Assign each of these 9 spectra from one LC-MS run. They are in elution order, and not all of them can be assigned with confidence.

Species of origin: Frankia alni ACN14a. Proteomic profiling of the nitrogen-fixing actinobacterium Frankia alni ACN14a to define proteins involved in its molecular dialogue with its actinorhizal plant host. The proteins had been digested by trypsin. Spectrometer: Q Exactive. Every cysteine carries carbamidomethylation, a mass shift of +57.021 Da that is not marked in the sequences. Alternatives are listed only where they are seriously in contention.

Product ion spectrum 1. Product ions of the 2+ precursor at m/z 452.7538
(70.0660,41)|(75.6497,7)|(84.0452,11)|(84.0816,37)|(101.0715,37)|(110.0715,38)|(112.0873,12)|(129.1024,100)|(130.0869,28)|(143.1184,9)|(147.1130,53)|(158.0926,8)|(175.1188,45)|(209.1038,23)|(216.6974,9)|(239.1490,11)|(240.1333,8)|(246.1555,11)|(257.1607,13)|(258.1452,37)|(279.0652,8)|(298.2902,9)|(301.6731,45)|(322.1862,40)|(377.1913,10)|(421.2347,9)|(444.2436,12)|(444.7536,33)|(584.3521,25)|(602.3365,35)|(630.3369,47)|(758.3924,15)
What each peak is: 129.10 [y1-H2O], 147.11 [y1], 630.34 [b6], 70.07 [Imm-P], 101.07 [Imm-Q], 258.15 [y2-NH3], 84.08 [Imm-K-NH3], 602.34 [a6], 130.09 [y1-NH3], 758.39 [b7], 257.16 [y2-H2O], 444.24 [p-NH3 2+], 112.09 [Imm-R-NH3], 84.05 [Imm-Q-NH3], 377.19 [b3]
Plausible peptides:
  GYRGPVQK (prob. 0.65)

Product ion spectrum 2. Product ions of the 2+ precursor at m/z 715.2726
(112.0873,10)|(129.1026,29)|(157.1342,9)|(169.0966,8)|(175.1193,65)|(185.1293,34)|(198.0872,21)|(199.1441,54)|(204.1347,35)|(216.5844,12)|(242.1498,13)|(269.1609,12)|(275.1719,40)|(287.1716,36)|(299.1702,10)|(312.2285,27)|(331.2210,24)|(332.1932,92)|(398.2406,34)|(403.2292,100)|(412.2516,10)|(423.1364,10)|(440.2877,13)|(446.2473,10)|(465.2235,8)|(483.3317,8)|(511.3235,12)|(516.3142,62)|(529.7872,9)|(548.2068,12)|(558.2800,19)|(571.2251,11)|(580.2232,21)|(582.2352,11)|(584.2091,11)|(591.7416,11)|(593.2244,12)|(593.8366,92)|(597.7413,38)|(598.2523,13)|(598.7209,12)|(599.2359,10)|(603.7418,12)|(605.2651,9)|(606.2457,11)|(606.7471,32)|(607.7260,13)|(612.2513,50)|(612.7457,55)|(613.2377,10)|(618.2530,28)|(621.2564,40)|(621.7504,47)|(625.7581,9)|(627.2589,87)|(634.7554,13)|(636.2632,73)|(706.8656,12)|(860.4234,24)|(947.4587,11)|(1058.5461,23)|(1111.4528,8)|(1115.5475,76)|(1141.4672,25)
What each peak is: none
Plausible peptides: unknown

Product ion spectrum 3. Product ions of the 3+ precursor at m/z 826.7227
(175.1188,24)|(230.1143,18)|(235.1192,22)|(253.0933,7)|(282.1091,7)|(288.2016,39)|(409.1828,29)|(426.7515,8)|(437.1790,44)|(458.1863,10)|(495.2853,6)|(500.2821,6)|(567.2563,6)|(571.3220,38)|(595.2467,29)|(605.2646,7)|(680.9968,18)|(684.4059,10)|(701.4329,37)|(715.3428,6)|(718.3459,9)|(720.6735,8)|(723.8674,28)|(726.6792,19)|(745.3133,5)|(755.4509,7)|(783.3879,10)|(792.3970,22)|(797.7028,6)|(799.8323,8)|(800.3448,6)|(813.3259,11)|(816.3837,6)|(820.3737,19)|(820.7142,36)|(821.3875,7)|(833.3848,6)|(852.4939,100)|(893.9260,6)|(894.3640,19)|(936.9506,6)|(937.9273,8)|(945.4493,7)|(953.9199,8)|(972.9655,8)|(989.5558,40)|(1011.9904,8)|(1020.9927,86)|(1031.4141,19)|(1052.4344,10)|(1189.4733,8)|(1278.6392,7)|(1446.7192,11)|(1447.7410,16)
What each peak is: none
Plausible peptides: no peptide assigned

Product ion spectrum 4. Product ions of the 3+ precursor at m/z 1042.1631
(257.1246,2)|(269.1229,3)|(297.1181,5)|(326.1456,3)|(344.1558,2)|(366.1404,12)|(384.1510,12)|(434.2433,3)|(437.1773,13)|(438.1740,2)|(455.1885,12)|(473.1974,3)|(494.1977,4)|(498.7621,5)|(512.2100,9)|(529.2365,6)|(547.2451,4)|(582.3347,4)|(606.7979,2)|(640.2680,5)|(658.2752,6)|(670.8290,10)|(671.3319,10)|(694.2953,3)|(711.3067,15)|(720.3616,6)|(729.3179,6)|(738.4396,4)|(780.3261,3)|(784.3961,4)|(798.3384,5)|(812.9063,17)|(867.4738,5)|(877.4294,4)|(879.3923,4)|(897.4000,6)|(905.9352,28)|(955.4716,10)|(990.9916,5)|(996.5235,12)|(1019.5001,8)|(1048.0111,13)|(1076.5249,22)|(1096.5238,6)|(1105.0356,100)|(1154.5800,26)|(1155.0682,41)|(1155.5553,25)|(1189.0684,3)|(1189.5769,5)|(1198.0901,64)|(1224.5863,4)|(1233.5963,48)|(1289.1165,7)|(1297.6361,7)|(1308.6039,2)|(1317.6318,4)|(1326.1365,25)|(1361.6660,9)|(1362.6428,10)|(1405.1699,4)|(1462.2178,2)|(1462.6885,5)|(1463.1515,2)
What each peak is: none
Plausible peptides: no peptide assigned

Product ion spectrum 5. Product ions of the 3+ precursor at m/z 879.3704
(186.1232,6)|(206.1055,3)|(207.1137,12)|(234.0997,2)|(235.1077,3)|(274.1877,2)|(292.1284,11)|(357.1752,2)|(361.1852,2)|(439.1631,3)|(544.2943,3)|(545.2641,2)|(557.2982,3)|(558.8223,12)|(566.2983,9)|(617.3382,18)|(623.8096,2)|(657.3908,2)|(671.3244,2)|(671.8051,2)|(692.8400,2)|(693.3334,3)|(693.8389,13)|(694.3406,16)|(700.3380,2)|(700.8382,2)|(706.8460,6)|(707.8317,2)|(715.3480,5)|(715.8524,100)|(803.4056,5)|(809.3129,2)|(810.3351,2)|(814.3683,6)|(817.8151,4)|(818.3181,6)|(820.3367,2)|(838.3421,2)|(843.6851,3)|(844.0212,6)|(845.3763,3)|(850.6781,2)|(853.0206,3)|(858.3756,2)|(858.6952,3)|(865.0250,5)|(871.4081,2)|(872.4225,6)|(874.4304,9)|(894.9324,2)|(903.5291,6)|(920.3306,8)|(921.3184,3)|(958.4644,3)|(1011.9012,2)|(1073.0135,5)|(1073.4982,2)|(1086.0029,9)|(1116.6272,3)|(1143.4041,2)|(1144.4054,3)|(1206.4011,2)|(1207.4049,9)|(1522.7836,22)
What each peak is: none
Plausible peptides: unidentified

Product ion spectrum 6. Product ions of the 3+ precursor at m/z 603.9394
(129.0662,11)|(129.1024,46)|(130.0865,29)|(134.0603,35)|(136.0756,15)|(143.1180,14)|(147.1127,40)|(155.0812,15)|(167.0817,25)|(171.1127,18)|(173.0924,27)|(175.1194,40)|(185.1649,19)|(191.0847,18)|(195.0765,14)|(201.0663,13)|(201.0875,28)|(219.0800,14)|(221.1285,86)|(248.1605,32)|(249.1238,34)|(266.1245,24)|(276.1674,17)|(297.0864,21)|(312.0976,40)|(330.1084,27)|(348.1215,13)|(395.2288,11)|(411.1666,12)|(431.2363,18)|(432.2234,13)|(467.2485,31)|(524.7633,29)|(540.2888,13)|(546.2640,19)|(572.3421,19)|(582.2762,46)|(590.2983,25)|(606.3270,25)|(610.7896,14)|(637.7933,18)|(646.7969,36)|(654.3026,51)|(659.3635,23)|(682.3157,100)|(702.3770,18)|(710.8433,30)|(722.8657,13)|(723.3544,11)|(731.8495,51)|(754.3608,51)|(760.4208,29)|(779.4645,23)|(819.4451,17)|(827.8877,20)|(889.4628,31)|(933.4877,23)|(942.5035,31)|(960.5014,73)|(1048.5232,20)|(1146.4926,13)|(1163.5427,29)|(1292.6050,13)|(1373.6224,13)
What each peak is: none
Plausible peptides: no peptide assigned

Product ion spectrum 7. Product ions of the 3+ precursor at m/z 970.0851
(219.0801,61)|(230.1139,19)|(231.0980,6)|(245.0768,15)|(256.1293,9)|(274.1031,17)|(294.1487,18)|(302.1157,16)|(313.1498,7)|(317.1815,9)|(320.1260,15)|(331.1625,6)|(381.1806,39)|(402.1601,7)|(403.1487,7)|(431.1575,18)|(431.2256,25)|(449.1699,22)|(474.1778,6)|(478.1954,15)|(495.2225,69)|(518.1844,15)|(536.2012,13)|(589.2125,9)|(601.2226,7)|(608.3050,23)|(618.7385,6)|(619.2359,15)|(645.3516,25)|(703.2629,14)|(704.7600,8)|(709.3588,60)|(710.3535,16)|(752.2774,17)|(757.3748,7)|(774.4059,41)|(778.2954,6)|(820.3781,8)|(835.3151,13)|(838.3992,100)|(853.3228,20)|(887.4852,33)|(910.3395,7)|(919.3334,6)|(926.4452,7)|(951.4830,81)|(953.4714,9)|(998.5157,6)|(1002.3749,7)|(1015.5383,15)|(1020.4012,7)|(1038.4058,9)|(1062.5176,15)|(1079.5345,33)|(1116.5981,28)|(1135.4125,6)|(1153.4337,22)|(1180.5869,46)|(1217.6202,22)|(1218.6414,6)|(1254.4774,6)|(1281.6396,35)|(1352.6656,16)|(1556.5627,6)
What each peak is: none
Plausible peptides: none found
Several fragments fit a peptide of similar m/z: M[Oxidation]ATESTDTGGADTGDEATTQIETLNSM[Oxidation]K (3+, m/z 969.75): 219.08 [b2], 294.15 [y2], 320.13 [b3], 381.18 [y3], 449.17 [b4], 495.22 [y4], 536.20 [b5], 608.31 [y5], 709.36 [y6], 752.28 [b7], 838.40 [y7], 853.32 [b8], 910.34 [b9], 951.48 [y8], 1038.41 [b11], 1079.53 [y9], 1153.43 [b12], 1180.59 [y10], 1254.48 [b13], 1281.64 [y11], 1352.67 [y12]

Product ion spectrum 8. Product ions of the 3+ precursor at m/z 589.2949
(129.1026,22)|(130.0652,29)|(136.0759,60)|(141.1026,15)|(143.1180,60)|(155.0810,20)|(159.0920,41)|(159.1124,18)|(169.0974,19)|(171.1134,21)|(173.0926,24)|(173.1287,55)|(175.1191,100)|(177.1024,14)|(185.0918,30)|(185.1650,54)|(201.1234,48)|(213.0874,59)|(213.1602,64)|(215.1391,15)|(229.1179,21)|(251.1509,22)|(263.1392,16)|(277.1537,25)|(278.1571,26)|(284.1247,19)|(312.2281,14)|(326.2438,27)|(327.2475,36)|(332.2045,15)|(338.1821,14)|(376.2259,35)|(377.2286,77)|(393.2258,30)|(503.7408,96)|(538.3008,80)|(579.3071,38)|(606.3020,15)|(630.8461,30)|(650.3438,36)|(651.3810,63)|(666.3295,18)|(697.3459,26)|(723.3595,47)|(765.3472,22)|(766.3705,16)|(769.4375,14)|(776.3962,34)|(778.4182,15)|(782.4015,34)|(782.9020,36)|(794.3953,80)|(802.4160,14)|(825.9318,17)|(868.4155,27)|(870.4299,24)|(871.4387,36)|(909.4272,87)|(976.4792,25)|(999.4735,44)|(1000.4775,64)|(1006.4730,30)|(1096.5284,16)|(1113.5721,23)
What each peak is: none
Plausible peptides: no peptide assigned

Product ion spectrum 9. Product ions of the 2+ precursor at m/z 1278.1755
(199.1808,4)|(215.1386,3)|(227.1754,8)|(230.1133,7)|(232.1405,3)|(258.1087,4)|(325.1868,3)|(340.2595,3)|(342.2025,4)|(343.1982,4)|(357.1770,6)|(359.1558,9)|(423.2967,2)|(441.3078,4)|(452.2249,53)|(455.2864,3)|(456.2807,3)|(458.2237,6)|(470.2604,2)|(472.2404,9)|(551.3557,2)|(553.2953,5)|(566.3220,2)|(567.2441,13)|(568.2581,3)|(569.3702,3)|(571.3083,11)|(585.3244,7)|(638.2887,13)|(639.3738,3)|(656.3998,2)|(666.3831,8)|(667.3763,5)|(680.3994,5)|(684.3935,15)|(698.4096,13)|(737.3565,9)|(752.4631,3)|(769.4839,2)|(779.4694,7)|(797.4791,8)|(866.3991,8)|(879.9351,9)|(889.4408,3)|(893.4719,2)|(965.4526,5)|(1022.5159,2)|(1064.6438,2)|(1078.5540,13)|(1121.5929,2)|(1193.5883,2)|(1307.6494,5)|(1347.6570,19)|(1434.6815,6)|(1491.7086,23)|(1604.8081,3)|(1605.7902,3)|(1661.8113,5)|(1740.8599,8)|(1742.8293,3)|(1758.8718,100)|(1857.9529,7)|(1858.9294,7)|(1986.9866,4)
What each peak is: none
Plausible peptides: none found
Several fragments fit a peptide of similar m/z: LILTQEVPGLGSPGDIVEVANGYGR (2+, m/z 1277.69): 227.18 [b2], 232.14 [y2], 340.26 [b3], 441.31 [b4], 452.22 [y4], 698.41 [b6], 797.48 [b7]